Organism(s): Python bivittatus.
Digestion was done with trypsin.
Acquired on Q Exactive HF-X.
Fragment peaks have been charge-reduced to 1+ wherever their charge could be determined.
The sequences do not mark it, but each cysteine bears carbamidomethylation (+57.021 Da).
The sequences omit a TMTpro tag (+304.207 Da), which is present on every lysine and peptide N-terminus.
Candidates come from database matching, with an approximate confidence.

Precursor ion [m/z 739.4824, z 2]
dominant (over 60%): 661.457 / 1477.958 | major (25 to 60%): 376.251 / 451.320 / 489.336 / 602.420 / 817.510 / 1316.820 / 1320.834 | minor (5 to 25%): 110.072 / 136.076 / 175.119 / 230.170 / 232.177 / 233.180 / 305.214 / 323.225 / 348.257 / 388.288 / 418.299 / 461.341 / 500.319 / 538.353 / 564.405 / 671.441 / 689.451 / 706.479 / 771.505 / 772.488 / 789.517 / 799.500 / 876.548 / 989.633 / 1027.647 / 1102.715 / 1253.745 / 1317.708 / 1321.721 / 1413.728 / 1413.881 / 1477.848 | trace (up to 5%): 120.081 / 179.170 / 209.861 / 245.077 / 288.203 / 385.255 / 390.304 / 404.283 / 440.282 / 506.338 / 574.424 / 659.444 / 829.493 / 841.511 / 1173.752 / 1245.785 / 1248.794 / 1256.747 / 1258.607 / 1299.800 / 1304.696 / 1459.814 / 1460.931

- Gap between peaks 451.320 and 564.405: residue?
  The match is leucine or isoleucine (L/I): gap 113.085, residue mass 113.084.

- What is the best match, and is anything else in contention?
  AILSQPLK
Posterior probability: 99%
Not ruled out: none

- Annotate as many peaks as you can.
  451.320 [y1], 564.405 [y2], 661.457 [y3], 789.517 [y4], 876.548 [y5], 989.633 [y6], 1102.715 [y7], 376.251 [b1], 489.336 [b2], 602.420 [b3], 689.451 [b4], 817.510 [b5], 1027.647 [b7], 771.505 [y4-18], 772.488 [y4-17], 671.441 [b4-18], 799.500 [b5-18], 348.257 [a1], 461.341 [a2], 574.424 [a3], 1477.958 [precursor], 305.214 [intact tag]

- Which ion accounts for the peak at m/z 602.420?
  The annotation at m/z 602.420 is b3, which stands for the first 3 residues (AIL), charge 1+.

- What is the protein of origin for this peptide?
  Protein transport protein Sec24D (SEC24D, A0A9F2R692), residues 657 to 664.